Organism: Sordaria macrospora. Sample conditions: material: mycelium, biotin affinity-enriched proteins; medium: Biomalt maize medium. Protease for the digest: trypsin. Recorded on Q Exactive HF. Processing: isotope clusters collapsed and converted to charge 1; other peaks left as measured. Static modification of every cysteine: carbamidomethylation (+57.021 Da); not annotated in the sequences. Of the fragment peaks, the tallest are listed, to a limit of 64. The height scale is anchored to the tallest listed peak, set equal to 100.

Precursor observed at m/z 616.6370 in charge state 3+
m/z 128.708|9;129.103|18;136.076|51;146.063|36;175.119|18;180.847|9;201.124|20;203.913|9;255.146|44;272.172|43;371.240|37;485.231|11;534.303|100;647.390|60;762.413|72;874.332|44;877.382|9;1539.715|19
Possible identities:
* [Acetyl]-MENDRGEIVDLYVPR, probability 99%
PTMs: acetylation on the N-terminus | Calculated mass: 1846.8883 Da | Error: +0.4 ppm | Share of listed intensity explained: 83% | Backbone bonds with an ion: 7 of 14 | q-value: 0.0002 | Protein match: 40S ribosomal protein S21 (SMACR_04909, A0A8S8ZQD3) | Observed mass: 1846.889 Da | Order not shown by the fragments: M1-E7, I8-V9
Ion assignments:
y4: 534.303
y6: 762.413
y5: 647.390
imm(Y): 136.076
y2-NH3: 255.146
b7: 874.332
y2: 272.172
y3: 371.240
a1: 146.063
y1: 175.119